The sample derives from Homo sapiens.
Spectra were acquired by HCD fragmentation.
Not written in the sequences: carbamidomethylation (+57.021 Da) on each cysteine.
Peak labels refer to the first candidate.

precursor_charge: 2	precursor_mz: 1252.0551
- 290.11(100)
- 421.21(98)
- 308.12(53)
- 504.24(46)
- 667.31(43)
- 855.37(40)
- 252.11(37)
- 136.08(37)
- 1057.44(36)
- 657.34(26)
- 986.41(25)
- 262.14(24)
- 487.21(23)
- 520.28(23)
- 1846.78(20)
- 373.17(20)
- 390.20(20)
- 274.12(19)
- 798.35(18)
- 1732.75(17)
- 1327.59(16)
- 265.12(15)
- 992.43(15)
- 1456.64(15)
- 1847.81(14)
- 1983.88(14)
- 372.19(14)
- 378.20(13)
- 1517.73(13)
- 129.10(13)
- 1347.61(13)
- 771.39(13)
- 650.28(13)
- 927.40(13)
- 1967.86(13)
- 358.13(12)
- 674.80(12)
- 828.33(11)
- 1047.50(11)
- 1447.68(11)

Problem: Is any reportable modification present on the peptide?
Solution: Yes. Mods: carbamylation on the N-terminus.

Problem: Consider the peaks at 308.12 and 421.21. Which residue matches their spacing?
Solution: The difference is 113.09, which corresponds to leucine or isoleucine (L/I), residue mass 113.08.

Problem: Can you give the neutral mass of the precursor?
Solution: That works out to 2502.096 Da: (m/z − 1.00728) × 2.

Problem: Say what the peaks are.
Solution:
ion	m/z
b2-H2O	290.11
b3	421.21
b2	308.12
y4	504.24
y5	667.31
y7	855.37
int. HN	252.11
immonium Y	136.08
y9	1057.44
b5	657.34
y8	986.41
y2	262.14
y4-NH3	487.21
b4	520.28
y17	1846.78
y3-NH3	373.17
y3	390.20
y6	798.35
y16	1732.75
y13	1327.59
y18 2+	992.43
y14	1456.64
y3-H2O	372.19
b14	1517.73
y1-H2O	129.10
b12	1347.61
b6	771.39
y5-NH3	650.28
int. NQD	358.13
b8	1047.50

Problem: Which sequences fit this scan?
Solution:
* (+43.01)-TYLVHNFEEGGGVAMGMYNQDK (99%)

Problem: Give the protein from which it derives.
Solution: Isocitrate dehydrogenase [NADP] cytoplasmic (IDH1, O75874), residues 166 to 187.

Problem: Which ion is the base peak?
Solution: Ion b2-H2O is the peak at m/z 290.11: the first 2 residues (TY), charge 1+ after loss of water.